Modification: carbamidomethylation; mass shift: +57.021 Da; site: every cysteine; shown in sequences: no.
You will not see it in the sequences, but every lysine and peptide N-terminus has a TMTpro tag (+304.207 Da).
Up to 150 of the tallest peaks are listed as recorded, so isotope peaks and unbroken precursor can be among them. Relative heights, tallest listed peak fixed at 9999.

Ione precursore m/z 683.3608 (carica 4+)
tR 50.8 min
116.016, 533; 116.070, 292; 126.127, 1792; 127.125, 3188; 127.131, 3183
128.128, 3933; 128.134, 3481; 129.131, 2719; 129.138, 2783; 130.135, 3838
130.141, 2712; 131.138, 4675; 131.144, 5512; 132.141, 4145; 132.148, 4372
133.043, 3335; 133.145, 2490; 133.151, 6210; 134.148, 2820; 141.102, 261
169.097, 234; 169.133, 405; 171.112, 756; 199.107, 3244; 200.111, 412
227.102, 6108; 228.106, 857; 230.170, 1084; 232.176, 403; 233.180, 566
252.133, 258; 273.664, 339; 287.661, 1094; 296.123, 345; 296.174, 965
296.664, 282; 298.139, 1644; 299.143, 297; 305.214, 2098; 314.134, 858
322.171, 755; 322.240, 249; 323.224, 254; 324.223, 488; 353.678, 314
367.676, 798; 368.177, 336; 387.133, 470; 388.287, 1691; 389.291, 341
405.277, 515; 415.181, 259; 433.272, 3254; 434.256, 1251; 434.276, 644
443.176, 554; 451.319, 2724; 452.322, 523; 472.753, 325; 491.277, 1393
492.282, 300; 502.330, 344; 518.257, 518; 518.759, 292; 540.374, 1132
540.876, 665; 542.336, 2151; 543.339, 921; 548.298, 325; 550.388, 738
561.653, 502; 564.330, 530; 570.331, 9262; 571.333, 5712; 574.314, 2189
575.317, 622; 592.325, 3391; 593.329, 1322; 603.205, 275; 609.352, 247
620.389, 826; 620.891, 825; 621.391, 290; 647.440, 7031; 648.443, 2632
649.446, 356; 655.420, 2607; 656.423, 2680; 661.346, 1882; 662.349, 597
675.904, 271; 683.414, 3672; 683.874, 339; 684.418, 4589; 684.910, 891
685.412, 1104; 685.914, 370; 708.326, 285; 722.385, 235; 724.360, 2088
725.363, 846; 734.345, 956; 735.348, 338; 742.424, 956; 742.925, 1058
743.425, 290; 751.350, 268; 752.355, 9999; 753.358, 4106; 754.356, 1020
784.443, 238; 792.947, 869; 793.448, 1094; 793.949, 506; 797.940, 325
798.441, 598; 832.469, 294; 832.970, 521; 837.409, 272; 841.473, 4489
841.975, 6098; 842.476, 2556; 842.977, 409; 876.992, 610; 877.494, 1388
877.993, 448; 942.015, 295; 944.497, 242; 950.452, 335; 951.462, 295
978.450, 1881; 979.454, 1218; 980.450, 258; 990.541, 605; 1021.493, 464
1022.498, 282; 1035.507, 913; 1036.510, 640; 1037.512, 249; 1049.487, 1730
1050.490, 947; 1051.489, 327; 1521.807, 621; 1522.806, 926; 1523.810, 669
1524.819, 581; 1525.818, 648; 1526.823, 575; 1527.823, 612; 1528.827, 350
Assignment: EGTCPEAPTDECKPVK [0.99]
Formula: C98[13C]21H195N23[15N]6O38S2 | Monoisotopic mass: 2729.4186 Da | Matched intensity: 66% | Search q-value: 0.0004 | Protein's organism: Homo sapiens | Measured neutral mass: 2729.414 Da | Order taken from the database: P5-E6, D10-E11
What each peak is:
752.355  b4
647.440  y3
133.151  tag reporter
841.975  y9++ isotope
131.144  tag reporter
131.138  tag reporter
841.473  y9++
132.148  tag reporter
132.141  tag reporter
753.358  b4 isotope
128.128  tag reporter
130.135  tag reporter
128.134  tag reporter
592.325  b3
133.043  immonium C(cam)
127.125  tag reporter
127.131  tag reporter
134.148  tag reporter
129.138  tag reporter
451.319  y1
129.131  tag reporter
130.141  tag reporter
648.443  y3 isotope
842.476  y9++ 2nd isotope
133.145  tag reporter
574.314  b3-H2O
305.214  intact tag
724.360  a4
978.450  b6
126.127  tag reporter
1049.487  b7
298.139  internal-PEA
491.277  b2
593.329  b3 isotope
434.256  b1
979.454  b6 isotope
540.374  y4++
793.448  y8++ isotope
742.925  y7++ isotope
754.356  b4 2nd isotope
734.345  b4-H2O
742.424  y7++
1050.490  b7 isotope
1035.507  internal-PTDECK
792.947  y8++
314.134  internal-PTD
725.363  a4 isotope
620.389  y5++
620.891  y5++ isotope
550.388  y2
540.876  y4++ isotope
1036.510  internal-PTDECK isotope
575.317  b3-H2O isotope
876.992  y10++
443.176  internal-PTDE
564.330  a3
452.322  y1 isotope
832.970  y9-H2O++ isotope
793.949  y8++ 2nd isotope
324.223  y3++
387.133  internal-CPE
1021.493  a7
842.977  y9++ 3rd isotope
649.446  y3 2nd isotope
296.123  internal-PTD-H2O
735.348  b4-H2O isotope
950.452  a6
1051.489  b7 2nd isotope
492.282  b2 isotope
299.143  internal-PEA isotope
951.462  a6 isotope
832.469  y9-H2O++
621.391  y5++ 2nd isotope
743.425  y7++ 2nd isotope
1022.498  a7 isotope
603.205  internal-PTDEC
837.409  internal-DECK
675.904  y6-H2O++
980.450  b6 2nd isotope
1037.512  internal-PTDECK 2nd isotope
722.385  internal-ECK

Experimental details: Species of origin: Homo sapiens. Protease for the digest: trypsin. Instrument and fragmentation method: Orbitrap Exploris 480, HCD.